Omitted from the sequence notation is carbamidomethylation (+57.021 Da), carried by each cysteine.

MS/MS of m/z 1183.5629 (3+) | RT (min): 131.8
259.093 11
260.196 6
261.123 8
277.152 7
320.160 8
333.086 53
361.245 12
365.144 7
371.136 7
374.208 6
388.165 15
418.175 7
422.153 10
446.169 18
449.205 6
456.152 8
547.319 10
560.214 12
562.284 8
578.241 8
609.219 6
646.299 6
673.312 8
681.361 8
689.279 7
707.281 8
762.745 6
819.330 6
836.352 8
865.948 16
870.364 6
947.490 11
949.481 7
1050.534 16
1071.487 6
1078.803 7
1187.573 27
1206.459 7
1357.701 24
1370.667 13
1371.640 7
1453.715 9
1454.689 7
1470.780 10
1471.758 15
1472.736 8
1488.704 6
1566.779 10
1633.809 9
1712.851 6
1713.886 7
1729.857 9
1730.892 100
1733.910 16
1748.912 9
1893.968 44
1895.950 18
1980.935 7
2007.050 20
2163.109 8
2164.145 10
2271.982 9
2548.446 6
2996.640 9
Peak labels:
ion	m/z
internal-EE	259.09
y2+	260.20
internal-YP	261.12
internal-LY	277.15
internal-YGV	320.16
internal-CGD	333.09
y3+	361.25
b3-NH3+	371.14
internal-IYP	374.21
b3+	388.17
internal-YEE	422.15
internal-LCGD	446.17
internal-GDLY	449.21
y4+	547.32
b5+	560.21
b7-NH3+	819.33
b7+	836.35
y14++	865.95
y15++	947.49
y7+	949.48
y8+	1050.53
y9+	1187.57
b10-NH3+	1206.46
y11+	1357.70
y12+	1470.78
y13+	1633.81
y14-H2O+	1712.85
y14-NH3+	1713.89
y14+	1730.89
y15+	1893.97
y16+	2007.05
y18+	2163.11
Possible identities:
  NLCGDLYEEEYGVIYPYLGLHTECLWTIK [confident]
Modified residues: only the fixed ones
Chemical formula: C163H238N36O49S2
Theoretical neutral mass: 3547.6680 Da
Error: -0.3 ppm
Explained intensity: 65%
Cleavages seen: 16 of 28
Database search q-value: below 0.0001
From protein: CUB domain-containing protein (JEQ12_011725, A0A836CSK9)
Residues: 148-176
Order taken from the database: N1-C3, G4-D5, L6-Y7, E8-Y11, G12-V13, G19-L20, E23-L25, I28-K29

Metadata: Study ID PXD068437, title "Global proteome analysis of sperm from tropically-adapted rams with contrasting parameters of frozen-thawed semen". The specimen is from Ovis aries. Experimental condition: strain: hair sheep. Cleaved with trypsin. The measurements were made on Q Exactive Plus.